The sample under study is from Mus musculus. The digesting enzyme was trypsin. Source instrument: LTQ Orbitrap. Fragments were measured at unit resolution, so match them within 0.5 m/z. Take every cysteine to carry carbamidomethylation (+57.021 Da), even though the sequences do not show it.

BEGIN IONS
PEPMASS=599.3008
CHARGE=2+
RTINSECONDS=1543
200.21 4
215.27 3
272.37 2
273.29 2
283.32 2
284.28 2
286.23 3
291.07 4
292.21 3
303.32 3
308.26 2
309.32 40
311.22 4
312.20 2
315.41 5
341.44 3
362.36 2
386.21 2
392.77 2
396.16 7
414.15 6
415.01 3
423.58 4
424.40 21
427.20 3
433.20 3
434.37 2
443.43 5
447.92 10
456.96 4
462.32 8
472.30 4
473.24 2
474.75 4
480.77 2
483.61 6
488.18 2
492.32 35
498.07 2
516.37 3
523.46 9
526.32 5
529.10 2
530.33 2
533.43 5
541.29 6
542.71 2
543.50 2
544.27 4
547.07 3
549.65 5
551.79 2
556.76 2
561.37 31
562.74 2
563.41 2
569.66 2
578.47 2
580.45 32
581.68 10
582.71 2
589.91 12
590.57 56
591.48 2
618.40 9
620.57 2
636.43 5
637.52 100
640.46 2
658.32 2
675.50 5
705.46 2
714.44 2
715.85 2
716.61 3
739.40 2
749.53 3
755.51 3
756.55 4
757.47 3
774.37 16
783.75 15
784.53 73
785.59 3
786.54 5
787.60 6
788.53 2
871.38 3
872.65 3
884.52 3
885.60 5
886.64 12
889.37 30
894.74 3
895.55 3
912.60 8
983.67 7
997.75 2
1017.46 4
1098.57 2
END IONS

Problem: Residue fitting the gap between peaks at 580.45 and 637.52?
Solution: The interval measures 57.07 and matches glycine (G), residue mass 57.02.

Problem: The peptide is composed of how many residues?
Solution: 11 amino acid residues.

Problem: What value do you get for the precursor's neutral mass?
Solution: 1196.587 Da [(m/z − 1.00728) × 2].

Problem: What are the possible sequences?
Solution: VDAQFGGVDQR(+6.02)
Match probability: 99%

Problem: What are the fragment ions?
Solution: 215.27 b2 | 286.23 b3 | 309.32 y2 | 424.40 y3 | 447.92 y8-H2O²⁺ | 492.32 y9²⁺ | 523.46 y4 | 544.27 b5-NH3 | 561.37 b5 | 580.45 y5 | 590.57 prec-H2O²⁺ | 618.40 b6 | 637.52 y6 | 658.32 b7-NH3 | 675.50 b7 | 756.55 b8-H2O | 774.37 b8 | 784.53 y7 | 785.59 y7 13C | 889.37 b9 | 895.55 y8-NH3 | 912.60 y8 | 983.67 y9 | 1017.46 b10